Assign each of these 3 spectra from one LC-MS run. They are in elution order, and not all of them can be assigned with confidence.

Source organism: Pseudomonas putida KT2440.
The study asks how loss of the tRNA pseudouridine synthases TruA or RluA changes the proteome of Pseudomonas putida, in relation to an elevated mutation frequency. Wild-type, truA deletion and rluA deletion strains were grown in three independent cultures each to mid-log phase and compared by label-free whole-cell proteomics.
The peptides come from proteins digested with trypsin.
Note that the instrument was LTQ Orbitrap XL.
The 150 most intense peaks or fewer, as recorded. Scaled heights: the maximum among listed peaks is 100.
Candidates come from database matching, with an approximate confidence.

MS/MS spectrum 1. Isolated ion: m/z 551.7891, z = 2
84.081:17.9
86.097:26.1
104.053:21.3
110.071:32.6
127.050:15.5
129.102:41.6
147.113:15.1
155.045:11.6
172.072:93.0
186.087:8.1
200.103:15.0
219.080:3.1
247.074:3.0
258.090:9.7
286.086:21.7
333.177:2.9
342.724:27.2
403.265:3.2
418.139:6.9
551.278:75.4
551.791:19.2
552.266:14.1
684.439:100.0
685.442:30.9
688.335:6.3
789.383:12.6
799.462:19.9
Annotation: y1 +K = 147.113; y3 +KQ = 403.265; y6 +PAL = 684.439; y6^2 = 342.724; y7 +D = 799.462; b2 +GN = 172.072; b4 +MD = 418.139; y1-18 = 129.102; b2-17 = 155.045; b3-17 = 286.086; internal MD-28 = 219.080; internal MD = 247.074; Imm-K-17 = 84.081; Imm-L/I = 86.097; Imm-M = 104.053; y6 13C = 685.442
Assignment: GNMDPALKQK with an M+1 precursor (confident, 99%)
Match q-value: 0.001
Precursor neutral mass: 1101.564 Da (M+1 peak)

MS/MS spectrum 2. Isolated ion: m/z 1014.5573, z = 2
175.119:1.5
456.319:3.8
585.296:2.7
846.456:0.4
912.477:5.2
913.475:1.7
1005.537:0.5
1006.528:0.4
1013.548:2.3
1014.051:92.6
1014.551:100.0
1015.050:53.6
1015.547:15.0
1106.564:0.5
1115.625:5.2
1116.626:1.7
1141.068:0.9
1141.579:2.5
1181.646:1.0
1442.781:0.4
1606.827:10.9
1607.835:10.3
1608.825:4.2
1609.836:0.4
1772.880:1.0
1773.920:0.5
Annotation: y1 +R = 175.119; y8 = 846.456; y11 +VAV = 1115.625; y14 +VLD = 1442.781; b5 = 585.296; b8 +VLD = 912.477; b11 +VAV = 1181.646; p-17^2 = 1005.537; p^2 = 1014.051; b8 13C = 913.475; p^2 13C = 1014.551; p^2 13C2 = 1015.050; p^2 13C3 = 1015.547; y11 13C = 1116.626
Assignment: ALREDVLDVAVPMTATVAR with an M+1 precursor (possible, 60%)
Precursor neutral mass: 2027.100 Da (M+1 peak)

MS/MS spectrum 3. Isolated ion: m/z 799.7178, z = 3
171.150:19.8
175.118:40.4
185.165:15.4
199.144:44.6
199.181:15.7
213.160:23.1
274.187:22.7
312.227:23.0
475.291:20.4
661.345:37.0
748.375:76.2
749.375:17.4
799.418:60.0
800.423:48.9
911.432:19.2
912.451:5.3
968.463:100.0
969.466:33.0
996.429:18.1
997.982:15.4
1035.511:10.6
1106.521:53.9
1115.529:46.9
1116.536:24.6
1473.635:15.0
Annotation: y1 +R = 175.118; y2 +V = 274.187; y5 +C(+57.02)QV = 661.345; y6 +S = 748.375; y7 +Y = 911.432; y8 +G = 968.463; y9 +F = 1115.529; y12 +DNE = 1473.635; b2 +VV = 199.144; b3 +L = 312.227; b4 +Y = 475.291; a2 = 171.150; internal VL-28 = 185.165; internal VL = 213.160; y6 13C = 749.375; y8 13C = 969.466; y9 13C = 1116.536
Assignment: VVLYVWYDNEFGYSC(+57.02)QVVR with an M+1 precursor (confident, 99%)
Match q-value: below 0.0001
Precursor neutral mass: 2396.132 Da (M+1 peak)